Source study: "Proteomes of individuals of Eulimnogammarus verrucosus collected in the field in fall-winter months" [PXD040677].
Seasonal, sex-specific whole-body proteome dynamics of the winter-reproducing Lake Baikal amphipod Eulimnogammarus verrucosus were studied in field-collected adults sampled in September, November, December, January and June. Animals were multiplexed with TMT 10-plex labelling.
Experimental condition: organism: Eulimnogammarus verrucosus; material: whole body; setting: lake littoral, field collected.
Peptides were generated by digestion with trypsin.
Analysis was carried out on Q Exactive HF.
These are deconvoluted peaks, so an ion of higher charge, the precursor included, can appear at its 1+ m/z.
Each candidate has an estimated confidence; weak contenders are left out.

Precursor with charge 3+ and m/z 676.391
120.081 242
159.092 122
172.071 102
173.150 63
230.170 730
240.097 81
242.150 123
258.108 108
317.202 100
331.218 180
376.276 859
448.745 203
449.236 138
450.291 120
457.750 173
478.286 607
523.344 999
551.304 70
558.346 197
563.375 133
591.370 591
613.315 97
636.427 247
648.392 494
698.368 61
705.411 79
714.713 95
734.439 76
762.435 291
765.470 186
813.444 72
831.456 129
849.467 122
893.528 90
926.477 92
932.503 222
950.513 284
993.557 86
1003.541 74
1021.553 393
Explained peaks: 376.276 -> y1 +K(+229.16) | 523.344 -> y2 +F | 636.427 -> y3 +L | 765.470 -> y4 +E | 893.528 -> y5 +Q | 331.218 -> b1 +(+229.16)-T | 478.286 -> b2 +F | 591.370 -> b3 +I | 648.392 -> b4 +G | 762.435 -> b5 +N | 849.467 -> b6 +S | 950.513 -> b7 +T | 1021.553 -> b8 +A | 831.456 -> b6-H2O | 932.503 -> b7-H2O | 1003.541 -> b8-H2O | 450.291 -> a2 | 563.375 -> a3 | 734.439 -> a5 | 993.557 -> a8 | 172.071 -> GN internal | 240.097 -> QE-H2O internal | 242.150 -> IQ internal | 258.108 -> QE internal | 120.081 -> imm. F | 230.170 -> whole tag
Candidate sequences:
* (+229.16)-TFIGNSTAIQELFK(+229.16) (weak)
* (+229.16)-TFIGNSTAIQEIFK(+229.16) (weak)